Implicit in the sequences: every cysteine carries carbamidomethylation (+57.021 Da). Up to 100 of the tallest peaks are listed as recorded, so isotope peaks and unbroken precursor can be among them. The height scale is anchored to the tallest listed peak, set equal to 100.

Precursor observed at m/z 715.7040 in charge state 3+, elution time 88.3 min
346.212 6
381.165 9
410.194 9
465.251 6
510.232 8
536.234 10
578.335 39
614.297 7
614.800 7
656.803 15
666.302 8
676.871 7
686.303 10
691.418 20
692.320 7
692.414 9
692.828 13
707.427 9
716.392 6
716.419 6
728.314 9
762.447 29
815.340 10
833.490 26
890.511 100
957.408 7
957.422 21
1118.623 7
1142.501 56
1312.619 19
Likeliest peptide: SAFGWHEAAAGGIGAAILNGFK, 45% / SAFGWHEAAAGGLGAAILNGFK, 45%
Mass alone cannot separate the I and L versions.
Observed mass: 2144.090 Da
Annotation, assuming the first:
890.511	y9
1142.501	b12
578.335	y5
762.447	y7
833.490	y8
957.422	b9
691.418	y6
1312.619	b14
656.803	b14^2
686.303	b6
815.340	b7
381.165	internal GWH
692.414	y6 13C
692.320	b15^2
465.251	y4
346.212	y6^2

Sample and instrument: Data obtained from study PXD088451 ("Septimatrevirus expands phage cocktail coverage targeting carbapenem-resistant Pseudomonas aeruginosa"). Septimatrevirus and Pbunavirus phages were isolated and characterized for host range against carbapenem-resistant Pseudomonas aeruginosa, cytotoxicity and cocktail stability. Proteomics was used to characterize a purified phage preparation (virion proteins); a single run is deposited. Proteolytic enzyme: trypsin. Acquisition instrument: timsTOF HT.